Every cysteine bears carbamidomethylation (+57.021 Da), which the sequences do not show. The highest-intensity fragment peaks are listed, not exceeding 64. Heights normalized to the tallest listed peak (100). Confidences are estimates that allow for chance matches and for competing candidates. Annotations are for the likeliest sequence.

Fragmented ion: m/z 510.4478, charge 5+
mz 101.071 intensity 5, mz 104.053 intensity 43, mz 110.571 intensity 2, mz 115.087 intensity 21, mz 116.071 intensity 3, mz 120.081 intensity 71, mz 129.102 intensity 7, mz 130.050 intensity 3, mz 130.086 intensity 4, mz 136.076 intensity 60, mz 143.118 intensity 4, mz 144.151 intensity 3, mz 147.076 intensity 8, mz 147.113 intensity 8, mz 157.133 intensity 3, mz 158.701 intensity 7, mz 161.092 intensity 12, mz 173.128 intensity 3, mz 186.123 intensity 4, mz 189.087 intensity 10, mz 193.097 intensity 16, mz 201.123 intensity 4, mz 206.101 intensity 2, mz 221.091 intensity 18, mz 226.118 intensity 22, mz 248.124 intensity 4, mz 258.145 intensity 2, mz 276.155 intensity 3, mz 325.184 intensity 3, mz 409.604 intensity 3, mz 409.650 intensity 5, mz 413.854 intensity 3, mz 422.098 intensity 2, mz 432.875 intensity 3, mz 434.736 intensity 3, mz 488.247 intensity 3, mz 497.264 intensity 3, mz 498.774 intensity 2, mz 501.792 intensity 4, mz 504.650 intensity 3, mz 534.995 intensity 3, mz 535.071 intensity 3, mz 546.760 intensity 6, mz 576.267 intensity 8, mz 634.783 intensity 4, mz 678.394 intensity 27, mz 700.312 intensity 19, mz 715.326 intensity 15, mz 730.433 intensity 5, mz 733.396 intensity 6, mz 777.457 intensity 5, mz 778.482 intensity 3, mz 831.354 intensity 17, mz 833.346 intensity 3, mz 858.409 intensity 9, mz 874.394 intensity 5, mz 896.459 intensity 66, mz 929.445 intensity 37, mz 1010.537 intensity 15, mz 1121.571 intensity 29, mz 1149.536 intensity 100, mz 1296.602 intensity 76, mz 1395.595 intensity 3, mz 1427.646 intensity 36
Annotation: 101.071 immonium Q, 104.053 immonium M, 120.081 immonium F, 129.102 y1-H2O, 130.086 y1-NH3, 136.076 immonium Y, 147.113 y1, 173.128 internal LS-CO, 186.123 internal GK, 193.097 a2, 201.123 internal LS, 221.091 b2, 226.118 internal PQ, 258.145 y2-H2O, 276.155 y2, 432.875 y11+++, 497.264 b10++, 546.760 y9++, 858.409 y7, 896.459 b9, 929.445 y8, 1121.571 b11, 1149.536 y10, 1296.602 y11, 1427.646 y12
Best candidate: YGLSAHPVAPQMFGYAGKEHMEK
Conf.: confident, 99%
Chemical formula: C115H170N30O32S2
Mass error: -0.5 ppm
Cleavages seen: 11 of 22
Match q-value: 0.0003
Residues the ladder does not order: Y1-G2, L3-A9, G17-M21

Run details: The sample was taken from Homo sapiens. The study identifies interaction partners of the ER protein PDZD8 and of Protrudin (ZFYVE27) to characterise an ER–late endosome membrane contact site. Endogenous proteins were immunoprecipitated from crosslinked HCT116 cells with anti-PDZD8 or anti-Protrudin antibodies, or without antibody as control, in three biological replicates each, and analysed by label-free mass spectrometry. Experimental condition: strain: HCT116; material: cells; treatment: DSP crosslinking; extract: immunoprecipitation, on-bead tryptic digest. Proteins were digested with trypsin. Which instrument? Q Exactive Plus. Multiply charged fragments may be listed at their singly charged m/z, since the data were charge-deconvoluted.